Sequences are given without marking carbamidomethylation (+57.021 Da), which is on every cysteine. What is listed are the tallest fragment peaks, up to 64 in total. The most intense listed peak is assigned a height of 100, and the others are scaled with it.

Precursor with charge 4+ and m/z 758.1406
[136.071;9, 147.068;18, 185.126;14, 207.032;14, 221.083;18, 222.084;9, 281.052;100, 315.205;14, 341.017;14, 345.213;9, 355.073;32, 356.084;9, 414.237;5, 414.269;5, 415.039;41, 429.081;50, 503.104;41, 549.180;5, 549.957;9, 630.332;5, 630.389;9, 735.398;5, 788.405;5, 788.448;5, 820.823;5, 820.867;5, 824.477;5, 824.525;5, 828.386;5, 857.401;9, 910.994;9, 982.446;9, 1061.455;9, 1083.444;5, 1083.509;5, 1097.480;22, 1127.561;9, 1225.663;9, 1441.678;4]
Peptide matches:
1. NGVSHLTASDDLAGVEKIMQWLSYVPAK, weak, 60%
2. anything else, weak, 40%
Peaks accounted for:
y3 +PAK 315.205
y4 +V 414.269
b10 982.446
b11 +D 1097.480
y13-NH3++ 788.405

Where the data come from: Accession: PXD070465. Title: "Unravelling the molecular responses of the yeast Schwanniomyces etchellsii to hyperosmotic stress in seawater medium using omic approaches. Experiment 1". The sample: organism: Schwanniomyces etchellsii; strain: CECT 11406; material: yeast cells. Enzymatic digestion was performed using trypsin. Instrument | TripleTOF 6600+.